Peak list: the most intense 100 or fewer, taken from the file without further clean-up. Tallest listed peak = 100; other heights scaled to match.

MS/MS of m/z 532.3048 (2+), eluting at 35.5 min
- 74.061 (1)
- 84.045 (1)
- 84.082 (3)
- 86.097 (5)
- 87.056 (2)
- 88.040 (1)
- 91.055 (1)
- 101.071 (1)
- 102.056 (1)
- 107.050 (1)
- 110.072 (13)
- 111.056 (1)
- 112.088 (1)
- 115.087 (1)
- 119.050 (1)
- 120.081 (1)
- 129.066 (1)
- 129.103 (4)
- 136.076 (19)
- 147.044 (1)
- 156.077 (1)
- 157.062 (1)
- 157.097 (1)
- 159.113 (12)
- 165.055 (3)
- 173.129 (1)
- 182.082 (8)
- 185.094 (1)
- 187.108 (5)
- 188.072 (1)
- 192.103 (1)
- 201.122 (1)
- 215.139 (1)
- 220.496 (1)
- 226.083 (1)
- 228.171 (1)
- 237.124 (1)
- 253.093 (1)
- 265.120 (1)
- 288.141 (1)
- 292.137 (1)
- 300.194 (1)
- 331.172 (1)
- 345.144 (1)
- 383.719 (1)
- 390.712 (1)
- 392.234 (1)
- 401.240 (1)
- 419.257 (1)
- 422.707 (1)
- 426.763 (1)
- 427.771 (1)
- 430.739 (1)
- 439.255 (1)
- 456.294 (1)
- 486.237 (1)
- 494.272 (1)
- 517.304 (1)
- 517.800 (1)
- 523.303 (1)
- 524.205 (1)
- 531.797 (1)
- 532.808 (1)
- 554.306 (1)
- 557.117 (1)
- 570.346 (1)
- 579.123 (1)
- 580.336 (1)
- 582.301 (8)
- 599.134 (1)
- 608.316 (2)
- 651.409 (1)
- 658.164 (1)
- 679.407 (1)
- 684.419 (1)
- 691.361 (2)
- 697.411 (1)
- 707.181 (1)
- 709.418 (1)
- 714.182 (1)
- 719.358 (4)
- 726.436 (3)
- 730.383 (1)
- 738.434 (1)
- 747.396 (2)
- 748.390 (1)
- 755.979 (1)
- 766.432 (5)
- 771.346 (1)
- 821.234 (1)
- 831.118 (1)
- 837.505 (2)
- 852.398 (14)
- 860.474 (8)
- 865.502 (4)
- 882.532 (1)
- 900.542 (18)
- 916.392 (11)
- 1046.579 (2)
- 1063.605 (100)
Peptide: SVLRNRGVY
Confidence: 99%
Close rivals: none in contention
Molecular formula: C46H78N16O13
Calculated mass: 1062.5934 Da
Source protein: Inactive rhomboid protein 1 (RHBDF1, Q96CC6)
Protein positions: 440-448
Organism: Homo sapiens
Observed mass: 1062.595 Da
Peaks accounted for: y1 182.082 | y4 494.272 | y5 608.316 | y7^2 439.255 | b2 187.108 | b3 300.194 | b4 456.294 | b5 570.346 | b6 726.436 | b7^2 392.234 | b8 882.532 | y6-17 747.396 | y7-17 860.474 | y7-17^2 430.739 | b6-17 709.418 | b7-17 766.432 | b7-17^2 383.719 | b8-17 865.502 | a2 159.113 | parent-18^2 523.303 | parent 1063.605 | imm. L/I 86.097 | imm. N 87.056 | imm. R-17 112.088 | imm. Y 136.076

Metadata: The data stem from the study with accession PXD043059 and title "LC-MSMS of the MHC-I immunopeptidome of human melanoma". Species: Homo sapiens. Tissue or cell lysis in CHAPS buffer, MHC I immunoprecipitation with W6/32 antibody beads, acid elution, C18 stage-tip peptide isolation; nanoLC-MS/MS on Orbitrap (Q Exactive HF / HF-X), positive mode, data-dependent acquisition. Sample details: extract: MHC class I immunoprecipitated peptides. Digestion enzyme: none used.